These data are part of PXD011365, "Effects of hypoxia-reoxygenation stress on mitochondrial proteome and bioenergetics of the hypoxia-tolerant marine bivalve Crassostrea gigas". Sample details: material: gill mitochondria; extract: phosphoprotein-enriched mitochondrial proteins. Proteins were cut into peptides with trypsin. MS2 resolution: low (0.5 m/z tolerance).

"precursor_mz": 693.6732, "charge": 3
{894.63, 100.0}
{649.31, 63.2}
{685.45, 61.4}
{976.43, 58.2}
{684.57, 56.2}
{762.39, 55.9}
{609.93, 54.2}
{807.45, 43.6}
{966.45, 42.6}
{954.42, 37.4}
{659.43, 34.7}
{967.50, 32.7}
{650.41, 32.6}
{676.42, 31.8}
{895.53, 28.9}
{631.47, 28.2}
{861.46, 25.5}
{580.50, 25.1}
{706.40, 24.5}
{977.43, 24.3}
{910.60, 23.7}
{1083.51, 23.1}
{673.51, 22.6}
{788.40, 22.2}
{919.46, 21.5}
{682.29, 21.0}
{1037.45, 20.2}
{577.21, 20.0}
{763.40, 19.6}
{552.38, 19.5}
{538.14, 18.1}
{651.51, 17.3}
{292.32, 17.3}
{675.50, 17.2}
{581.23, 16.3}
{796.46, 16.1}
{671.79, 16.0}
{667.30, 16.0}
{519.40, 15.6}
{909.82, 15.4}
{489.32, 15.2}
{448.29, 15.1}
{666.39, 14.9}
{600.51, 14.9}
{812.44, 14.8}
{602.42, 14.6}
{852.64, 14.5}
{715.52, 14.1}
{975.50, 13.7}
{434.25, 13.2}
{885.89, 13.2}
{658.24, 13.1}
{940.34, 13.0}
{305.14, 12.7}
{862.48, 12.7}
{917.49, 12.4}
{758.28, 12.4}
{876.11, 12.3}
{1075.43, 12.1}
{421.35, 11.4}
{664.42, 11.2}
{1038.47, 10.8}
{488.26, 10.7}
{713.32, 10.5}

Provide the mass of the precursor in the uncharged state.
By the relation M = (m/z − 1.00728) × 3, M is 2077.998 Da.

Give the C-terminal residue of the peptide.
Lysine (K)

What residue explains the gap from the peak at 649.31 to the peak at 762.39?
Difference 113.08, in line with leucine or isoleucine (L/I) (residue mass 113.08).

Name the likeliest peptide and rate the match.
1. YKPTEEQQVDVLC[Carbamidomethyl]IDNK (confidence 0.99)

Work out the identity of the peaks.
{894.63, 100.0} [y15++]
{649.31, 63.2} [y5]
{685.45, 61.4} [unassigned]
{976.43, 58.2} [y8]
{684.57, 56.2} [unassigned]
{762.39, 55.9} [y6]
{609.93, 54.2} [b10++]
{807.45, 43.6} [unassigned]
{966.45, 42.6} [unassigned]
{954.42, 37.4} [unassigned]
{659.43, 34.7} [b11++]
{967.50, 32.7} [unassigned]
{650.41, 32.6} [y5 iso1]
{676.42, 31.8} [unassigned]
{895.53, 28.9} [unassigned]
{631.47, 28.2} [unassigned]
{861.46, 25.5} [y7]
{580.50, 25.1} [unassigned]
{706.40, 24.5} [unassigned]
{977.43, 24.3} [y8 iso1]
{910.60, 23.7} [unassigned]
{1083.51, 23.1} [unassigned]
{673.51, 22.6} [unassigned]
{788.40, 22.2} [unassigned]
{919.46, 21.5} [unassigned]
{682.29, 21.0} [unassigned]
{1037.45, 20.2} [unassigned]
{577.21, 20.0} [unassigned]
{763.40, 19.6} [y6 iso1]
{552.38, 19.5} [b9++]
{538.14, 18.1} [y9++]
{651.51, 17.3} [unassigned]
{292.32, 17.3} [b2]
{675.50, 17.2} [unassigned]
{581.23, 16.3} [unassigned]
{796.46, 16.1} [unassigned]
{671.79, 16.0} [unassigned]
{667.30, 16.0} [unassigned]
{519.40, 15.6} [unassigned]
{909.82, 15.4} [unassigned]
{489.32, 15.2} [y4]
{448.29, 15.1} [unassigned]
{666.39, 14.9} [y11++]
{600.51, 14.9} [unassigned]
{812.44, 14.8} [unassigned]
{602.42, 14.6} [unassigned]
{852.64, 14.5} [b14++]
{715.52, 14.1} [unassigned]
{975.50, 13.7} [unassigned]
{434.25, 13.2} [unassigned]
{885.89, 13.2} [unassigned]
{658.24, 13.1} [unassigned]
{940.34, 13.0} [unassigned]
{305.14, 12.7} [unassigned]
{862.48, 12.7} [y7 iso1]
{917.49, 12.4} [unassigned]
{758.28, 12.4} [unassigned]
{876.11, 12.3} [unassigned]
{1075.43, 12.1} [y9]
{421.35, 11.4} [unassigned]
{664.42, 11.2} [unassigned]
{1038.47, 10.8} [unassigned]
{488.26, 10.7} [unassigned]
{713.32, 10.5} [unassigned]

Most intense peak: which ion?
The m/z 894.63 peak is y15++, meaning the last 15 residues (PTEEQQVDVLCIDNK), charge 2+.

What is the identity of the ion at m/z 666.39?
Peak at m/z 666.39, assigned y11++: the last 11 residues (QQVDVLCIDNK), charge 2+.

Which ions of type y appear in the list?
y4, y5, y6, y7, y8, y9, y11 and y15.